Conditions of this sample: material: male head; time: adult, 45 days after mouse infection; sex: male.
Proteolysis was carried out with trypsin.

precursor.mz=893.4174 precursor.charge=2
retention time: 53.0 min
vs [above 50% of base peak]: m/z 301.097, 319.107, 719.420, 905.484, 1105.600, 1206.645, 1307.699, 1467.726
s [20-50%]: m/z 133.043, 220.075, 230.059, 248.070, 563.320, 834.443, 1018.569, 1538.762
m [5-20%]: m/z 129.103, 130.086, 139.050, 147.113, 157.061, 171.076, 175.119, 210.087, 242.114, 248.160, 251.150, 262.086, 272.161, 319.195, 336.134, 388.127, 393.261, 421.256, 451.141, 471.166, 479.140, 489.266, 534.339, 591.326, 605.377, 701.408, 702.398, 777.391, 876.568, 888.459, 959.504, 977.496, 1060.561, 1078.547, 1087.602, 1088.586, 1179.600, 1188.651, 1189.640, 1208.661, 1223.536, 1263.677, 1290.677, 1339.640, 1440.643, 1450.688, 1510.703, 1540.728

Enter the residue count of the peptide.
Residue count: 16.

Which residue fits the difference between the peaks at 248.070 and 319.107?
The residue mass of alanine (A) is 71.037, which matches the gap of 71.037.

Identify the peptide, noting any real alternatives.
C(+57.02)SAC(+57.02)TTSLADRPFATK (secure, 99%)

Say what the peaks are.
y1-H2O 129.103 | y1-NH3 130.086 | a1 133.043 | y1 147.113 | a2 220.075 | b2-H2O 230.059 | b2 248.070 | y2 248.160 | C(+57.02)T internal 262.086 | SLA internal 272.161 | b3-H2O 301.097 | b3 319.107 | y3 319.195 | a4 451.141 | b4 479.140 | y5 563.320 | y6-H2O 701.408 | y6-NH3 702.398 | y6 719.420 | y7 834.443 | y8-NH3 888.459 | y8 905.484 | y9 1018.569 | y10-H2O 1087.602 | y10-NH3 1088.586 | y10 1105.600 | y11 1206.645 | y12-NH3 1290.677 | y12 1307.699 | y13-NH3 1450.688 | y13 1467.726 | y14 1538.762

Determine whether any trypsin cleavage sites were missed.
No missed cleavages.

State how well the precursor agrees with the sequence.
Using the theoretical m/z of 893.4166, one obtains an error of +0.9 ppm.

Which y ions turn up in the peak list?
y1, y2, y3, y5, y6, y7, y8, y9, y10, y11, y12, y13 and y14.

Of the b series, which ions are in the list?
b2, b3 and b4.